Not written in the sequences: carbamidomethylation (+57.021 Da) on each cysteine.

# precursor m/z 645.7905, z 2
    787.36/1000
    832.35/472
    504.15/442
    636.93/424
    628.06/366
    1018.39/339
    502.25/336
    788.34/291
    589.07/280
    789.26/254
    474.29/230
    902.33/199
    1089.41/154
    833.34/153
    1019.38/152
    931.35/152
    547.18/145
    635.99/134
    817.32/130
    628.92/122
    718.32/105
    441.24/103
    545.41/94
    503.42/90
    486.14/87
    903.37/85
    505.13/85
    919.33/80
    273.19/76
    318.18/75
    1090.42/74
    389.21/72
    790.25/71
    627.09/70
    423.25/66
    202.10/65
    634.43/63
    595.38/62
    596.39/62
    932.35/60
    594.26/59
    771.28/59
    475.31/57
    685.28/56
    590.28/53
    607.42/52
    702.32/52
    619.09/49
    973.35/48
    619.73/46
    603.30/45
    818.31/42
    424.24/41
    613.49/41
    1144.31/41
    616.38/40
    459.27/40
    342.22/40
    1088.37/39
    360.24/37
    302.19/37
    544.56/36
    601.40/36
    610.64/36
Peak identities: 474.29 = y4; 718.32 = y6; 832.35 = y7; 931.35 = y8; 1018.39 = y9; 1089.41 = y10; 545.41 = y10++; 202.10 = b2; 273.19 = b3; 459.27 = b5; 702.32 = b7; 817.32 = b8; 1144.31 = b11; 342.22 = b4-H2O; 441.24 = b5-H2O; 685.28 = b7-NH3; 589.07 = y11++ or y5; 636.93 = precursor-H2O++; 475.31 = y4 iso1; 818.31 = b8 iso1; 833.34 = y7 iso1; 932.35 = y8 iso1; 1019.38 = y9 iso1; 1090.42 = y10 iso1
Peptide candidates:
1) NSASVNEDPTEK (90%)
Mods: none
Elemental formula: C51H83N15O24
Calculated monoisotopic mass: 1289.5735 Da
Error: -5.5 ppm
Explained intensity: 40%
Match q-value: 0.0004
Neutral mass: 1289.566 Da

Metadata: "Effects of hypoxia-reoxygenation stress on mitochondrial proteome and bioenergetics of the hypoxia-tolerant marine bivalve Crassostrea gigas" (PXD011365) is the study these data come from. organism=Magallana gigas. Digested with trypsin. Fragment tolerance: 0.5 m/z.